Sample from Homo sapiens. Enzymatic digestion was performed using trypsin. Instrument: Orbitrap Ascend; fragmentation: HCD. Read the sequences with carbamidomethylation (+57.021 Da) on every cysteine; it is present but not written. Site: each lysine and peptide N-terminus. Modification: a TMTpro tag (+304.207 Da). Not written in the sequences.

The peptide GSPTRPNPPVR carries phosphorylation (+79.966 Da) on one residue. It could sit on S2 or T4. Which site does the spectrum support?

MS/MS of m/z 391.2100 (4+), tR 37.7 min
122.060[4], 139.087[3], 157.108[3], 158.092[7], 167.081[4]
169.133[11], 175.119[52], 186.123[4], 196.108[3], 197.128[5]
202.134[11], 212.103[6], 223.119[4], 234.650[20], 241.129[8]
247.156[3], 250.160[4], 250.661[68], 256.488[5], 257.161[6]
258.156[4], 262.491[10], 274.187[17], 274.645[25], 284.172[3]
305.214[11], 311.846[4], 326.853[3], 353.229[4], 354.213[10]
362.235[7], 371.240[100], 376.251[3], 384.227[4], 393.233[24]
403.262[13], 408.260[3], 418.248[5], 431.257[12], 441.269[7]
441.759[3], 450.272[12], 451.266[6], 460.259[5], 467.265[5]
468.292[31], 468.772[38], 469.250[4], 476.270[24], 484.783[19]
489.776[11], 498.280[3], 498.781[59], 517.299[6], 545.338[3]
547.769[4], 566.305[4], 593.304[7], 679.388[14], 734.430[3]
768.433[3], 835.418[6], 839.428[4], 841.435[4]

Compatible with y8(2+) at 468.772 and y9(2+) at 517.299: S2. Not compatible: T4. The modification is assigned to S2: GS(ph)PTRPNPPVR.

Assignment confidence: 0.98
Fragment assignments:
157.108,y1-18
158.092,y1-17
169.133,int. PV-28
175.119,y1
186.123,y3(2+)
197.128,int. PV
212.103,int. PN
234.650,y4(2+)
257.161,y2-17
258.156,int. TR
274.187,y2
305.214,whole tag
353.229,y3-18
354.213,y3-17
362.235,b1
371.240,y3
393.233,b5-98(2+)
418.248,y7(2+)
431.257,b2-98
441.759,b6-98(2+)
451.266,y4-17
460.259,y8-17(2+)
468.292,y4
468.772,y8(2+)
469.250,int. TRPN
498.781,b7-98(2+)
517.299,y9(2+)
547.769,b7(2+)
566.305,int. PTRPN
679.388,y6